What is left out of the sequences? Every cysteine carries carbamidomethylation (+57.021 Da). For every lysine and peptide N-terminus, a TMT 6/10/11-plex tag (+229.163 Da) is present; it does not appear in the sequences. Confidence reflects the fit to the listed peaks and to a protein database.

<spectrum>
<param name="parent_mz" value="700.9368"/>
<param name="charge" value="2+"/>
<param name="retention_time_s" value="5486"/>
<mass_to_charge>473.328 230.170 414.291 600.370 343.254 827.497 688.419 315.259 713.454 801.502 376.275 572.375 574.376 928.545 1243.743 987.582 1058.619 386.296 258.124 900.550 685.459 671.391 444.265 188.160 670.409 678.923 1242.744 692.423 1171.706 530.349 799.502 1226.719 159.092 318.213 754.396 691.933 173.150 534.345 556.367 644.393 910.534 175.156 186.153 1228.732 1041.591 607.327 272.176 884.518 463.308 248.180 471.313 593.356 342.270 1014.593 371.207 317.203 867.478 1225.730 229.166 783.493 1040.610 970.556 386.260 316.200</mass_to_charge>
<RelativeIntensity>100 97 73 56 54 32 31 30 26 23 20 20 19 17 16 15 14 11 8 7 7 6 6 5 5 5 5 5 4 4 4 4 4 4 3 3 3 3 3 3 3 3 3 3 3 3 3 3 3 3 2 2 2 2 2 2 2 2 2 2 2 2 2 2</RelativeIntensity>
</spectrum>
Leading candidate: LAWINTPK
Conf.: secure, 99%
Modifications: only the fixed ones
Formula: C61[13C]8H111N13[15N]2O15
Monoisotopic mass: 1399.8593 Da
Share of listed intensity explained: 87%
Stretches of unproven order: none
Ion assignments: {"376.275": "y1", "473.328": "y2", "574.376": "y3", "688.419": "y4", "801.502": "y5", "987.582": "y6", "1058.619": "y7", "343.254": "b1", "414.291": "b2", "600.370": "b3", "713.454": "b4", "827.497": "b5", "928.545": "b6", "556.367": "y3-H2O", "670.409": "y4-H2O", "671.391": "y4-NH3", "783.493": "y5-H2O", "970.556": "y6-NH3", "1040.610": "y7-H2O", "1041.591": "y7-NH3", "910.534": "b6-H2O", "315.259": "a1", "386.296": "a2", "572.375": "a3", "685.459": "a4", "799.502": "a5", "900.550": "a6", "691.933": "precursor-H2O 2+", "692.423": "precursor-NH3 2+", "258.124": "internal-AW", "371.207": "internal-AWI", "159.092": "immonium W", "230.170": "intact tag"}

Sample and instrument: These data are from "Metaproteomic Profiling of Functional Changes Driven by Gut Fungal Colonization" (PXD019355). The sample under study is from Mus musculus. Sample details: material: jejunal tissue. Cleaved with trypsin. The measurements used Orbitrap Fusion Lumos as the mass spectrometer and HCD for fragmentation.